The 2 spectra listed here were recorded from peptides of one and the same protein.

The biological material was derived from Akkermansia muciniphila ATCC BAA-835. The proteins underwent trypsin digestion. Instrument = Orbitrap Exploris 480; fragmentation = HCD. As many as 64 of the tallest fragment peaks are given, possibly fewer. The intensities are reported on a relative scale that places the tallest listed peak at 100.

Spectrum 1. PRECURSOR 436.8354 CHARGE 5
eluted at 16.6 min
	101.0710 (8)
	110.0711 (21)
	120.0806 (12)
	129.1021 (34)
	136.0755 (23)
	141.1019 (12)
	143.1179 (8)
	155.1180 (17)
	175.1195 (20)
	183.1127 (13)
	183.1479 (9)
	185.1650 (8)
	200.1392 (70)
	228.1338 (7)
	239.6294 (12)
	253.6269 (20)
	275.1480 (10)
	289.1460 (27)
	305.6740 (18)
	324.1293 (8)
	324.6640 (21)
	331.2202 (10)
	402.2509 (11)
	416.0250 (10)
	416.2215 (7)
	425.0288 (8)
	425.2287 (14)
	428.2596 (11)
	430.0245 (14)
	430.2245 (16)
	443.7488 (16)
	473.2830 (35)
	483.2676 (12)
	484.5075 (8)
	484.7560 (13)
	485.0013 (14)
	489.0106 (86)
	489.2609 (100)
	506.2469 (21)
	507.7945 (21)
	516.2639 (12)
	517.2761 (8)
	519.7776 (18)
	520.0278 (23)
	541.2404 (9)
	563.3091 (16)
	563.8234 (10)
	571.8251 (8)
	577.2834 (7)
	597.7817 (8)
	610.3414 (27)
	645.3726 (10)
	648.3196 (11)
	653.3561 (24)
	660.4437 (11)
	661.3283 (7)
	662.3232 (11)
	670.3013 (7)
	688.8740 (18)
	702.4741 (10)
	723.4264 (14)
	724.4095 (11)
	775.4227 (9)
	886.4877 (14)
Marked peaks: 175.1195 -> y1, 473.2830 -> y4, 610.3414 -> y5, 305.6740 -> y5++, 723.4264 -> y6, 886.4877 -> y7, 443.7488 -> y7++, 507.7945 -> y8++, 571.8251 -> y9++, 653.3561 -> y10++, 688.8740 -> y11++, 483.2676 -> y12+++, 228.1338 -> b2, 563.3091 -> y9-NH3++, 200.1392 -> a2, 324.1293 -> int(DHA), 506.2469 -> int(PRDH), 577.2834 -> int(PRDHA), 648.3196 -> int(PRDHAA), 101.0710 -> imm. Q, 110.0711 -> imm. H, 136.0755 -> imm. Y
Candidates, best first:
  NIPRDHAAYQKYLHAQVR (prob. 99%)

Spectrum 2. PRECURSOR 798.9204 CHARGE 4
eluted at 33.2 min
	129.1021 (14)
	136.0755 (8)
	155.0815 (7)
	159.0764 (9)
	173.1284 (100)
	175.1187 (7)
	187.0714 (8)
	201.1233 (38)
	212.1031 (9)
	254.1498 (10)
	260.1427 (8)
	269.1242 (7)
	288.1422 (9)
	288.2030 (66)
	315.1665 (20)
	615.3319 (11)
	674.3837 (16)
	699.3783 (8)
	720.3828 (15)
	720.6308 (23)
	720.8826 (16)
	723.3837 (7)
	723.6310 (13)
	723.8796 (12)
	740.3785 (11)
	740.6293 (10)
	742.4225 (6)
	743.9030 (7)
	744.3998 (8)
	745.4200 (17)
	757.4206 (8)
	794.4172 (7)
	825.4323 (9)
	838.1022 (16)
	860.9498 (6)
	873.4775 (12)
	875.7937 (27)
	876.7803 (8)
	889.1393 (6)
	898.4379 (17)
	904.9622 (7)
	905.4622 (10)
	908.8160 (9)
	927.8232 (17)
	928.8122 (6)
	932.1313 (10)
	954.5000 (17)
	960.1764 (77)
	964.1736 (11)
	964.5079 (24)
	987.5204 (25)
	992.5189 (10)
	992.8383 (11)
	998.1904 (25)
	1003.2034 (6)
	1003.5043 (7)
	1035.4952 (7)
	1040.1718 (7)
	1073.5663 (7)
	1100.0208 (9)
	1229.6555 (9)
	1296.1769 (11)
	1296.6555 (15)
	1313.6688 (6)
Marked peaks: 175.1187 -> y1, 288.2030 -> y2, 674.3837 -> y6, 745.4200 -> y7, 873.4775 -> y8, 987.5204 -> y9, 1229.6555 -> y11, 615.3319 -> y11++, 743.9030 -> y14++, 825.4323 -> y15++, 860.9498 -> y16++, 794.4172 -> y21+++, 838.1022 -> y22+++, 875.7937 -> y23+++, 908.8160 -> y24+++, 927.8232 -> y25+++, 960.1764 -> y26+++, 720.3828 -> y26++++, 998.1904 -> y27+++, 201.1233 -> b2, 315.1665 -> b3, 173.1284 -> a2, 155.0815 -> int(PG), 159.0764 -> int(GT), 212.1031 -> int(NP), 254.1498 -> int(PGV), 269.1242 -> int(NPG), 136.0755 -> imm. Y, 720.6308 -> y26++++ isotope, 720.8826 -> y26++++ 2nd isotope, 744.3998 -> y14++ isotope
Candidates, best first:
  SINPGVIMNNRLYAYSGLNKNQAGTLDLR (prob. 99%)

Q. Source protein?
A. alpha-L-fucosidase (Amuc_0010, B2UL68).

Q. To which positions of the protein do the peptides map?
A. NIPRDHAAYQKYLHAQVR (247-264), SINPGVIMNNRLYAYSGLNKNQAGTLDLR (302-330).

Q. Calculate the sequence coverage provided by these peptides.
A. 47 out of 538 residues (9%).